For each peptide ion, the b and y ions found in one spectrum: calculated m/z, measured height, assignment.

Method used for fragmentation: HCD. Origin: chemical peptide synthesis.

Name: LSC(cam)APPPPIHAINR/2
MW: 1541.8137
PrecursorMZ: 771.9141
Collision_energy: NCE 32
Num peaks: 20
175.119 17 y1
201.123 5 b2
289.162 1 y2
361.154 9 b3
402.246 1 y3
410.743 7 y7^2+
432.191 6 b4
459.269 45 y8^2+
473.283 5 y4
507.796 42 y9^2+
529.244 2 b5
556.322 85 y10^2+
591.841 2 y11^2+
610.342 5 y5
723.426 1 y6
820.479 12 y7
917.532 35 y8
1014.584 56 y9
1111.637 100 y10
1182.674 9 y11

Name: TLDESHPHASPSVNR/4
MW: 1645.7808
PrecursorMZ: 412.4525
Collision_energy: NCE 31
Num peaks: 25
175.119 24 y1
215.139 35 b2
286.661 60 y5^2+
289.162 43 y2
306.475 1 b8^3+
330.166 8 b3
359.165 2 b10^3+
388.230 58 y3
434.225 13 y8^2+
439.881 1 y12^3+
459.209 16 b4
475.262 95 y4
478.224 6 y13^3+
482.752 26 y9^2+
494.728 5 b9^2+
538.244 10 b10^2+
572.315 100 y5
594.797 7 y11^2+
659.347 25 y6
683.299 2 b6
716.832 18 y13^2+
730.384 23 y7
867.443 5 y8
964.496 25 y9
1075.480 2 b10

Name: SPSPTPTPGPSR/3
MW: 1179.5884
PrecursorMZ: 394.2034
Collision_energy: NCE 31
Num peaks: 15
175.119 11 y1
180.106 5 y3^2+
185.092 37 b2
257.143 38 y5^2+
262.151 4 y2
356.193 2 y7^2+
359.204 28 y3
369.177 10 b4
416.225 52 y4
470.225 12 b5
513.278 100 y5
567.277 2 b6
614.326 2 y6
668.325 3 b7
711.378 2 y7